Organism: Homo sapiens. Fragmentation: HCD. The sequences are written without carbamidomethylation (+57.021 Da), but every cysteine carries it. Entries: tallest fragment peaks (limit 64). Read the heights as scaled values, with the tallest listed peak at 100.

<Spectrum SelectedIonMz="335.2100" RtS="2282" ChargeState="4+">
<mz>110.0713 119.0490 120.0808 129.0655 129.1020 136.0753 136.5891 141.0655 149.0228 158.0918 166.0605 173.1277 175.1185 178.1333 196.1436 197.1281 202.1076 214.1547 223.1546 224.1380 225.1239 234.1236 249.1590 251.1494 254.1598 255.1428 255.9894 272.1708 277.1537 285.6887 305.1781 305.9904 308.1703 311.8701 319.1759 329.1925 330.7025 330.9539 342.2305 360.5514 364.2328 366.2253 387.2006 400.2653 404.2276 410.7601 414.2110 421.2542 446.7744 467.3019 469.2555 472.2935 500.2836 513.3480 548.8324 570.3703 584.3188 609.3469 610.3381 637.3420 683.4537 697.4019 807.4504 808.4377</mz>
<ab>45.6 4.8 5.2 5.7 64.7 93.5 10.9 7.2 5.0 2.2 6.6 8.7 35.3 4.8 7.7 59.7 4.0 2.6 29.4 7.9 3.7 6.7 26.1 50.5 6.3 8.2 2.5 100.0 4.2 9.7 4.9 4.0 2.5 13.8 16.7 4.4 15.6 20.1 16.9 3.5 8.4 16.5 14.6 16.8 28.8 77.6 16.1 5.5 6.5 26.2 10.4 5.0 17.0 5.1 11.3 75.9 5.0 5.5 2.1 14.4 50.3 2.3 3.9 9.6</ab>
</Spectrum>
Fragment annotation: 175.1185 (y1 +R); 272.1708 (y2 +P); 136.5891 (y2 2+); 400.2653 (y3 +K); 513.3480 (y4 +L); 570.3703 (y5 +G); 285.6887 (y5 2+); 683.4537 (y6 +I); 342.2305 (y6 2+); 410.7601 (y7 2+ +H); 467.3019 (y8 2+ +L); 311.8701 (y8 3+); 548.8324 (y9 2+ +Y); 366.2253 (y9 3+); 158.0918 (y1-NH3); 254.1598 (y2-H2O); 255.1428 (y2-NH3); 224.1380 (b2-H2O); 225.1239 (b2-NH3); 387.2006 (b3-H2O); 500.2836 (b4-H2O); 637.3420 (b5-H2O); 319.1759 (b5-H2O 2+); 807.4504 (b7-H2O); 808.4377 (b7-NH3); 404.2276 (b7-H2O 2+); 214.1547 (a2); 330.7025 (prec-H2O 4+); 223.1546 (internal LH-CO); 249.1590 (internal LY-CO); 251.1494 (internal LH); 277.1537 (internal LY); 308.1703 (internal HIG); 364.2328 (internal LHI); 414.2110 (internal YLH); 421.2542 (internal LHIG); 110.0713 (immonium H); 136.0753 (immonium Y); 330.9539 (prec-H2O 4+ iso1)
Sequence: QLYLHIGLKPR
Posterior probability: 0.90
Mods: none
Monoisotopic mass: 1336.7979 Da
Measured neutral mass: 1336.811 Da